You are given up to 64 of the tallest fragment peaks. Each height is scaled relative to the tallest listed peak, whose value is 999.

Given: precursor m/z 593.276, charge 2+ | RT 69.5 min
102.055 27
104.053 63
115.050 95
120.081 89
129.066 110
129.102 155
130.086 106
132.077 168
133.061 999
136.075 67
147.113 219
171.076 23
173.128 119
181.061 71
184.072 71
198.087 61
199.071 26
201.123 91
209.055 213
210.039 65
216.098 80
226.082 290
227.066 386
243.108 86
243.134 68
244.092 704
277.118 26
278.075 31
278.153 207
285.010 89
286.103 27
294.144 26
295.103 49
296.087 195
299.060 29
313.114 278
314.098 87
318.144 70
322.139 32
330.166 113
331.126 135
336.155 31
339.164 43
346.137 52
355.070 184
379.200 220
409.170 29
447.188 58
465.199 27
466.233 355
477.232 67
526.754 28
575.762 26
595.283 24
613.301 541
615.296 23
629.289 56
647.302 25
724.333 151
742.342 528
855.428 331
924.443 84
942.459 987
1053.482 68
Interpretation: N(deam)QSLEFSTMK (prob. 65%); NQ(deam)SLEFSTMK (prob. 30%)
From protein: A-kinase anchor protein 4 (AKAP4, Q5JQC9)
Position in protein: 462-471
Species: Homo sapiens
Peak labels (top candidate): 102.055 -> Imm-E, 104.053 -> Imm-M, 120.081 -> Imm-F, 129.102 -> y1-H2O, 130.086 -> y1-NH3, 147.113 -> y1, 173.128 -> SL-CO internal, 201.123 -> SL internal, 216.098 -> a2, 226.082 -> b2-H2O, 227.066 -> b2-NH3, 243.134 -> LE internal, 244.092 -> b2, 277.118 -> EF internal, 278.153 -> y2, 313.114 -> b3-H2O, 314.098 -> b3-NH3, 318.144 -> FST-H2O internal, 330.166 -> SLE internal, 331.126 -> b3, 336.155 -> FST internal, 379.200 -> y3, 465.199 -> EFST internal, 466.233 -> y4, 477.232 -> SLEF internal, 526.754 -> y9-H2O++, 613.301 -> y5, 724.333 -> y6-H2O, 742.342 -> y6, 855.428 -> y7, 924.443 -> y8-H2O, 942.459 -> y8, 1053.482 -> y9-NH3

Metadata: The material is from Homo sapiens. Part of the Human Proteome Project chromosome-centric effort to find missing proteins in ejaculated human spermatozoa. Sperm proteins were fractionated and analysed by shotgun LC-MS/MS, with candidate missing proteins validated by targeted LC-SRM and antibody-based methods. Sample details: material: ejaculated spermatozoa. Digestion was done with trypsin. Precursors were fragmented using HCD.